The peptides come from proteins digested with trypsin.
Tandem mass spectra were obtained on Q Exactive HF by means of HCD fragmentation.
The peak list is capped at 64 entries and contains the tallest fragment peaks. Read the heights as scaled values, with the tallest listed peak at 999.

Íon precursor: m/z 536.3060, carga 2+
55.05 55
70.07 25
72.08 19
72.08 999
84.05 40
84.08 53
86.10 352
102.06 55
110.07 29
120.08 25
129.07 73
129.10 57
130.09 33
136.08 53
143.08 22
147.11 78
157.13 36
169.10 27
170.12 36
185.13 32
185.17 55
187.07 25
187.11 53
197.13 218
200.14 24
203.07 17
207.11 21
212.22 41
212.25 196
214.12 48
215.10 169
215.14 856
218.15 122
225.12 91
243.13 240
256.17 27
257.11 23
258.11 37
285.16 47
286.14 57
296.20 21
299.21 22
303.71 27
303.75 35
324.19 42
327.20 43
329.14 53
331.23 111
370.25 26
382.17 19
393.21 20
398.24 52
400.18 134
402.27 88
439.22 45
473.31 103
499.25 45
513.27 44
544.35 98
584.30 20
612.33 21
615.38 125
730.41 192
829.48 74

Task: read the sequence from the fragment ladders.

From precursor m/z 536.3060 and charge 2+, the neutral mass comes to 1070.597 Da.

Series: y; read from: C-terminus; start: water plus a proton (19.018):
y1 147.11: +128.09 = K
y2 218.15: +71.04 = A
y3 331.23: +113.08 = L/I
y4 402.27: +71.04 = A
y5 473.31: +71.04 = A
y6 544.35: +71.04 = A
y7 615.38: +71.03 = A
y8 730.41: +115.03 = D
y9 829.48: +99.07 = V
What is left from the last y ion to MH+: 242.12 = a gap that fits E + L/I, or K + N (order open)

Reading, N- to C-terminus: [242.12 Da]VDAAAALAK (unresolved stretches are given as masses). Any L could be I.

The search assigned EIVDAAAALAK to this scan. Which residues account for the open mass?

- EI: calculated 242.127, observed 242.12
The peptide's calculated mass is 1070.597 Da.

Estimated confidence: 0.99
What each peak is: 147.11 y1 +K, 218.15 y2 +A, 331.23 y3 +L, 402.27 y4 +A, 473.31 y5 +A, 544.35 y6 +A, 615.38 y7 +A, 730.41 y8 +D, 829.48 y9 +V, 243.13 b2 +EI, 129.10 y1-H2O, 130.09 y1-NH3, 200.14 y2-H2O, 225.12 b2-H2O, 324.19 b3-H2O, 439.22 b4-H2O, 102.06 a1, 215.14 a2, 143.08 internal-AA, 157.13 internal-AL-CO, 185.13 internal-AL, 187.07 internal-DA, 187.11 internal-VD-CO, 214.12 internal-AAA, 215.10 internal-VD, 256.17 internal-AAL, 258.11 internal-DAA, 285.16 internal-AAAA, 286.14 internal-VDA, 327.20 internal-AAAL, 329.14 internal-DAAA, 72.08 immonium V, 84.05 immonium E-H2O, 84.08 immonium K-NH3, 86.10 immonium L/I